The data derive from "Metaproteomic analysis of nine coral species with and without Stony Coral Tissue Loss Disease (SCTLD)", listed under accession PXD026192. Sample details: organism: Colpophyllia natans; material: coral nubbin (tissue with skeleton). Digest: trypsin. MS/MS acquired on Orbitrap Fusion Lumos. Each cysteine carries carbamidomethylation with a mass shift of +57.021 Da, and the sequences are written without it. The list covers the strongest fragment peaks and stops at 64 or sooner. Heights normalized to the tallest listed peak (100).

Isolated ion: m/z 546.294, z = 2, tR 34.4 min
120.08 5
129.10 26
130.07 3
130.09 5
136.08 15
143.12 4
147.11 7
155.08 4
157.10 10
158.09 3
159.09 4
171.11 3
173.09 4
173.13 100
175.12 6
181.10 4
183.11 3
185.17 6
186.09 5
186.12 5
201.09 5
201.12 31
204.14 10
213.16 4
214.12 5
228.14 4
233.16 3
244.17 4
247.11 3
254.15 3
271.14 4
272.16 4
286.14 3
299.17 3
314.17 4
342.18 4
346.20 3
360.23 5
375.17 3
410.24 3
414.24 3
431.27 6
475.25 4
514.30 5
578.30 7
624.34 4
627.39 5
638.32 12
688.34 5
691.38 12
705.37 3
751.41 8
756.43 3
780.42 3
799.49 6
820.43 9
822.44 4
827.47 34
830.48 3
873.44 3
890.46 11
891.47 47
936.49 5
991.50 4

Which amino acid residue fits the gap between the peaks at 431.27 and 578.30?
The match is methionine (M) with oxidation: gap 147.03, residue mass 147.04.

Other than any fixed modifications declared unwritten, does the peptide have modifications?
Yes. Modification list: oxidation on M6.

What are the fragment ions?
147.11 (y1 +K), 204.14 (y2 +G), 431.27 (y4 +NI), 578.30 (y5 +M(+15.99)), 691.38 (y6 +L), 346.20 (y6^2), 820.43 (y7 +E), 891.47 (y8 +A), 201.12 (b2 +TV), 272.16 (b3 +A), 129.10 (y1-H2O), 130.09 (y1-NH3), 186.12 (y2-H2O), 414.24 (y4-NH3), 514.30 (y5-CH4SO), 627.39 (y6-CH4SO), 756.43 (y7-CH4SO), 827.47 (y8-CH4SO), 873.44 (y8-H2O), 183.11 (b2-H2O), 254.15 (b3-H2O), 173.13 (a2), 244.17 (a3), 143.12 (VA-CO internal), 171.11 (VA internal), 173.09 (AE-CO internal), 201.09 (AE internal), 228.14 (NI internal), 314.17 (AEL internal), 375.17 (LM(+15.99)N internal)

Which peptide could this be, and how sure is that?
#1 TVAELM(+15.99)NIGK | 99%

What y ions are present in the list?
y1, y2, y4, y5, y6, y7 and y8.

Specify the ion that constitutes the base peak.
m/z 173.13, ion a2, the first 2 residues (TV), charge 1+, minus CO.